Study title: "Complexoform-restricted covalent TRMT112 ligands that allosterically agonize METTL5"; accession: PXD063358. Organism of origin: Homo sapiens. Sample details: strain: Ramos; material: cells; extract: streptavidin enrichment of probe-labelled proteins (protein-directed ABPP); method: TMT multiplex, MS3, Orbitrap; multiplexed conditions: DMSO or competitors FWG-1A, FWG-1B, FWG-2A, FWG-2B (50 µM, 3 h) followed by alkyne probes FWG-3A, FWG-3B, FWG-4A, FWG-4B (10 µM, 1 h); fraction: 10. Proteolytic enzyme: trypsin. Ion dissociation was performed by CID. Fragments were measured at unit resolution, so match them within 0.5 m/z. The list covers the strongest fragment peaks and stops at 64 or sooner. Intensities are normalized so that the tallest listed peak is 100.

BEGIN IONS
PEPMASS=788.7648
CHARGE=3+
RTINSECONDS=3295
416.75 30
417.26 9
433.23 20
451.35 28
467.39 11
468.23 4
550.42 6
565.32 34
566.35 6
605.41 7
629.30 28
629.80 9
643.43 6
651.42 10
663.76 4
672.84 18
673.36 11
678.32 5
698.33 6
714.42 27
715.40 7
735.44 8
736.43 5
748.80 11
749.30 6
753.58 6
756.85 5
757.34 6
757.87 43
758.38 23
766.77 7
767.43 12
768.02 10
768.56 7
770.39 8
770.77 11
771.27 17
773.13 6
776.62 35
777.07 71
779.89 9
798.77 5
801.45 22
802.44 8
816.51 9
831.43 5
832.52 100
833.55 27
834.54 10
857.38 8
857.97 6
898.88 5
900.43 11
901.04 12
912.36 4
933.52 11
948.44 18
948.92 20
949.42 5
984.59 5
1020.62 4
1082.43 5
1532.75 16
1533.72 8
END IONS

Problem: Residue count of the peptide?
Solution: Number of residues: 17.

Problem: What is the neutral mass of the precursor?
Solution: It comes to 2363.273 Da, via (m/z − 1.00728) × 3.

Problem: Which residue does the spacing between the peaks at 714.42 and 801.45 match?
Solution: Observed 87.03, residue mass 87.03, matched to serine (S).

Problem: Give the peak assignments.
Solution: 451.35 -> y1 | 565.32 -> y2 | 678.32 -> y3 | 735.44 -> y4 | 832.52 -> y5 | 416.75 -> y5^2+ | 933.52 -> y6 | 467.39 -> y6^2+ | 1020.62 -> y7 | 433.23 -> b1 | 643.43 -> b3 | 714.42 -> b4 | 801.45 -> b5 | 629.30 -> b9^2+ | 672.84 -> b10^2+ | 1532.75 -> b12 | 766.77 -> b12^2+ | 900.43 -> b15^2+ | 757.87 -> b12-H2O^2+ | 948.44 -> b16-H2O^2+ | 566.35 -> y2 isotope | 715.40 -> b4 isotope | 736.43 -> y4 isotope | 802.44 -> b5 isotope | 833.55 -> y5 isotope | 1533.72 -> b12 isotope

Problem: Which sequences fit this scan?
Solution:
1) [+304.2071]-QPLASPC[+57.0215]QASSTPGLNK[+304.2071] (prob. 99%)

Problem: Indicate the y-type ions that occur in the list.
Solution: y1, y2, y3, y4, y5, y6 and y7.

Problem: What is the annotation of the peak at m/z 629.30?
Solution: That peak, m/z 629.30, is b9^2+: the first 9 residues (QPLASPCQA), charge 2+.

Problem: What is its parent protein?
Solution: Mitochondrial coenzyme A diphosphatase NUDT8 (NUDT8, Q8WV74), residues 218 to 234.